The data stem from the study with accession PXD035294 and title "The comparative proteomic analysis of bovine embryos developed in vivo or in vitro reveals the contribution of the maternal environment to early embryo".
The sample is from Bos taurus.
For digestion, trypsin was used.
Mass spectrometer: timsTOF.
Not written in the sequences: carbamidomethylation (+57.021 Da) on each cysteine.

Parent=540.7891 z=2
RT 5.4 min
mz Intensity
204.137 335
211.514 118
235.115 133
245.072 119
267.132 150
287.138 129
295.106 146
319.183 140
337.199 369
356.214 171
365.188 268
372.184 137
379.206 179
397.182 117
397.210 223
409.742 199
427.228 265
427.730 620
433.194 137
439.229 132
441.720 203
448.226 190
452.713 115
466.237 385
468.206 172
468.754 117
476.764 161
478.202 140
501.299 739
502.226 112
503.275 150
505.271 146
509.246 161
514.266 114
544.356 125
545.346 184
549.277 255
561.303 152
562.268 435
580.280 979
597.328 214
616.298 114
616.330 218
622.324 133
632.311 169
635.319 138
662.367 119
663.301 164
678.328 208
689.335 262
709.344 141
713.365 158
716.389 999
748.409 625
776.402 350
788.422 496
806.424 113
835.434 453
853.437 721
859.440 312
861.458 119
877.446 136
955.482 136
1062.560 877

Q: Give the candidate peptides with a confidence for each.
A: AGVHTNPVTGK
Match confidence: firm
Also possible: none

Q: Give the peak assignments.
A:
204.14	y2
501.30	y5
716.39	y7
853.44	y8
427.23	y8^2
476.76	y9^2
505.27	y10^2
365.19	b4
466.24	b5
580.28	b6
776.40	b8
877.45	b9
439.23	b9^2
597.33	y6-H2O
835.43	y8-H2O
448.23	b5-H2O
562.27	b6-H2O
859.44	b9-H2O
748.41	a8

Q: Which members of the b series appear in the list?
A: b4, b5, b6, b8 and b9.

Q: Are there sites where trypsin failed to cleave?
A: None present.